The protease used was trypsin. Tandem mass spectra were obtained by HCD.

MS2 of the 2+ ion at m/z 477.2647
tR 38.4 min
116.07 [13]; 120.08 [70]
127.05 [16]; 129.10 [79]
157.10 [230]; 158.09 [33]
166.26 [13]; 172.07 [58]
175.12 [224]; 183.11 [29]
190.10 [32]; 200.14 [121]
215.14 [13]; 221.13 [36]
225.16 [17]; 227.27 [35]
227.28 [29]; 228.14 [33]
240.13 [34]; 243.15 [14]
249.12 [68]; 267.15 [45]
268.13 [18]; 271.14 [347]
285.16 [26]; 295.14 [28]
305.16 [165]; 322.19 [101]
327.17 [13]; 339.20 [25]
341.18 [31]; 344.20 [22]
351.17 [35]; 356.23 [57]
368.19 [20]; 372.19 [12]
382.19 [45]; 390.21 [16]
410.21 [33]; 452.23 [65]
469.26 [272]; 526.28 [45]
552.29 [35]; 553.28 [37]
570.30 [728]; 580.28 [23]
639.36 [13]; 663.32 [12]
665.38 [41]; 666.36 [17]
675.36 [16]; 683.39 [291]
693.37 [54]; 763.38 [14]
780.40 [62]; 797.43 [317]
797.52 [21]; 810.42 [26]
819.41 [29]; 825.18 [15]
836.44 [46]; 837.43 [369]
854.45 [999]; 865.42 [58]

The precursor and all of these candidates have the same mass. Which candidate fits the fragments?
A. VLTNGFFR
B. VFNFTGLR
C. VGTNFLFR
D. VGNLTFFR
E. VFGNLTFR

Choose D, VGNLTFFR.

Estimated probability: 99%
Assignments: 175.12 y1, 322.19 y2, 469.26 y3, 570.30 y4, 683.39 y5, 797.43 y6, 854.45 y7, 157.10 b2, 271.14 b3, 158.09 y1-17, 305.16 y2-17, 452.23 y3-17, 552.29 y4-18, 553.28 y4-17, 665.38 y5-18, 666.36 y5-17, 780.40 y6-17, 390.21 y6-18(2+), 836.44 y7-18, 837.43 y7-17, 129.10 a2, 243.15 a3, 172.07 internal GN, 200.14 internal NL-28, 215.14 internal LT, 221.13 internal TF-28, 228.14 internal NL, 249.12 internal TF, 267.15 internal FF-28, 285.16 internal GNL, 295.14 internal FF, 120.08 imm F